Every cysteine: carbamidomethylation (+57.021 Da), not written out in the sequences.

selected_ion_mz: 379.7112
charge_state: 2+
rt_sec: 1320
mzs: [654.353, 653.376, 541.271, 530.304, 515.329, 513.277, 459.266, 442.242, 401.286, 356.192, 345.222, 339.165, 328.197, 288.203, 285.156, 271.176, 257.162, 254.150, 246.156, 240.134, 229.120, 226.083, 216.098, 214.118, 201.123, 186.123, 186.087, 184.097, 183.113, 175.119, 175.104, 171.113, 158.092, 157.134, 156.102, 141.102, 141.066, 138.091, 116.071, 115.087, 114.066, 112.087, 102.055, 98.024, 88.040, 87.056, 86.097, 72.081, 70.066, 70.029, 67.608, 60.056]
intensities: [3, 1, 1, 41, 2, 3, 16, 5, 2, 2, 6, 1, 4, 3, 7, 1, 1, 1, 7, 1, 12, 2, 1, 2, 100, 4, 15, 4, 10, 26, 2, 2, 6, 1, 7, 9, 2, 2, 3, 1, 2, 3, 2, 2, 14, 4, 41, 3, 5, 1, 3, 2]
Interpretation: DLANVAR
Reliability: almost certain, 99%
Mods: none
Formula: C31H55N11O11
Precursor error: -0.5 ppm
Backbone bonds with an ion: 5 of 6
Source protein: Thrombospondin-1 (Thbs1, A0A0G2JV24)
Location: 190-196
Order taken from the database: D1-L2
Assignments: 72.081 imm(V) | 86.097 imm(L/I) | 87.056 imm(N) | 88.040 a1 | 112.087 imm(R-NH3) | 158.092 y1-NH3 | 171.113 internal-VA | 175.119 y1 | 186.087 internal-AN | 186.123 internal-NV-CO | 201.123 a2 | 214.118 internal-NV | 229.120 b2 | 246.156 y2 | 285.156 internal-ANV | 328.197 y3-NH3 | 345.222 y3 | 356.192 internal-ANVA | 442.242 y4-NH3 | 459.266 y4 | 530.304 y5

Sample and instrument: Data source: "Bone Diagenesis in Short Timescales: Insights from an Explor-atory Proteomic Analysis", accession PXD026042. organism=Rattus rattus. The sample: material: limb bone; extract: acid-insoluble guanidine hydrochloride extract. The proteins had been digested by trypsin. Measurements were performed with Q Exactive HF as the instrument.